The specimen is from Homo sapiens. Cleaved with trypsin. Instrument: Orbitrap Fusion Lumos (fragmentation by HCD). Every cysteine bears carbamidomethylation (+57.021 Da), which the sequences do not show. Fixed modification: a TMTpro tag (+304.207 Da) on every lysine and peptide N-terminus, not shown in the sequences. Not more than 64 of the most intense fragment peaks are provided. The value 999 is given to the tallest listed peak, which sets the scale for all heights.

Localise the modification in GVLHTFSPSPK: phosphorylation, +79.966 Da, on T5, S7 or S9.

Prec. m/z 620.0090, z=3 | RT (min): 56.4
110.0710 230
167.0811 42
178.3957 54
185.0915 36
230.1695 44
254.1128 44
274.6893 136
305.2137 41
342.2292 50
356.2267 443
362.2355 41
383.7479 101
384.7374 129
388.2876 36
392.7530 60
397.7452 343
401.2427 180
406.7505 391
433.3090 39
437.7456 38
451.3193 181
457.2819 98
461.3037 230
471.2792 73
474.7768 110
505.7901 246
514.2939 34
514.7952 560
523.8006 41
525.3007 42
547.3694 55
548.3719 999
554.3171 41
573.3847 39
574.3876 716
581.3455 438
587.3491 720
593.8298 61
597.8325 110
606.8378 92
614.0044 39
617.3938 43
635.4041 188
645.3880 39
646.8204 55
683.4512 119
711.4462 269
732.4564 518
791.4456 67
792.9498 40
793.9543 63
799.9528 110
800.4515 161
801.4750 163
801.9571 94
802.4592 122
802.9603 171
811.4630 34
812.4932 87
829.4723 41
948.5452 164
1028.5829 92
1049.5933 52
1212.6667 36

Supporting ion data: b5^2+ at 406.7505 and b5 at 812.4932. Fit: S7, not T5. A fit to y3 at 635.4041 and y4 at 732.4564 is obtained with S7 and not with S9. Localized to S7: GVLHTFS[Phospho]PSPK.

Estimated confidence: 99%
Peak annotations: 548.3719 is y2, 587.3491 is precursor-H3PO4^3+, 574.3876 is b3, 514.7952 is b7-H3PO4^2+, 732.4564 is y4, 356.2267 is b4^2+, 406.7505 is b5^2+, 397.7452 is b5-H2O^2+, 711.4462 is b4, 461.3037 is b2, 110.0710 is immonium H, 635.4041 is y3, 451.3193 is y1, 401.2427 is y5-H3PO4^2+, 948.5452 is y6-H3PO4, 801.4750 is y5-H3PO4, 274.6893 is y2^2+, 683.4512 is a4, 474.7768 is y6-H3PO4^2+, 606.8378 is b9-H3PO4^2+, 1028.5829 is b7-H3PO4, 812.4932 is b5, 471.2792 is b6-H2O^2+, 593.8298 is y8-H3PO4^2+, 646.8204 is b9-H2O^2+, 1049.5933 is y7-H3PO4, 617.3938 is y3-H2O, 167.0811 is PS-H2O internal, 525.3007 is y7-H3PO4^2+, 305.2137 is whole tag, 362.2355 is b1, 614.0044 is precursor-H2O^3+, 433.3090 is a2, 1212.6667 is b9-H3PO4, 185.0915 is PS internal